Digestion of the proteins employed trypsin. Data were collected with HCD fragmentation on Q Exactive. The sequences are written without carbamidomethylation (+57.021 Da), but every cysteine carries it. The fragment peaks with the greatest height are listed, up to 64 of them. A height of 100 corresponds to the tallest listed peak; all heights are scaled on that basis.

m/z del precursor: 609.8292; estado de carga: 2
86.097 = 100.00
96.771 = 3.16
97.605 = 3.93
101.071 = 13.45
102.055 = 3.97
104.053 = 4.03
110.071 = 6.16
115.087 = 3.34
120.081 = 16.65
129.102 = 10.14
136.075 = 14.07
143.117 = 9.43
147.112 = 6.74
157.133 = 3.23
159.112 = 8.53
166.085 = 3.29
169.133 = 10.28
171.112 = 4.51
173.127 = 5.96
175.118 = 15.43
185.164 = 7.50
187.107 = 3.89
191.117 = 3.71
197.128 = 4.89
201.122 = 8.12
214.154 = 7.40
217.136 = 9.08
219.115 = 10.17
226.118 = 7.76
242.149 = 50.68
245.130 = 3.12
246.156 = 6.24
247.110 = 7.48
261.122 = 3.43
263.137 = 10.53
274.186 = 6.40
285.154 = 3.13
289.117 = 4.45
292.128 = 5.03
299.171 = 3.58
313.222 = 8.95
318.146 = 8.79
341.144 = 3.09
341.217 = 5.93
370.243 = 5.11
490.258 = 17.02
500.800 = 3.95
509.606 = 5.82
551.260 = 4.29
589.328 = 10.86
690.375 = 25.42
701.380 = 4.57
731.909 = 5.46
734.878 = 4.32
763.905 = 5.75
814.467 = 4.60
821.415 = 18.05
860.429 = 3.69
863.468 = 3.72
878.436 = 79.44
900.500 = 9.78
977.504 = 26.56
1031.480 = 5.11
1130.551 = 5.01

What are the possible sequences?
AGIVGMTVSEVR, 99%

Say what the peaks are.
86.097 [immonium L/I] | 878.436 [y(8)] | 242.149 [b(3)] | 977.504 [y(9)] | 690.375 [y(6)] | 821.415 [y(7)] | 490.258 [y(4)] | 175.118 [y(1)] | 101.071 [a(2)] | 589.328 [y(5)] | 143.117 [int. GI-CO] | 313.222 [a(4)] | 159.112 [int. VS-CO] | 201.122 [int. TV] | 214.154 [a(3)] | 274.186 [y(2)] | 173.127 [int. TV-CO] | 341.217 [b(4)] | 171.112 [int. GI] | 104.053 [immonium M] | 102.055 [immonium E] | 187.107 [int. VS] | 860.429 [y(8)-H2O]

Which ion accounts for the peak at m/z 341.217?
The peak at m/z 341.217 is assigned to b(4), which represents the first 4 residues (AGIV), charge 1+.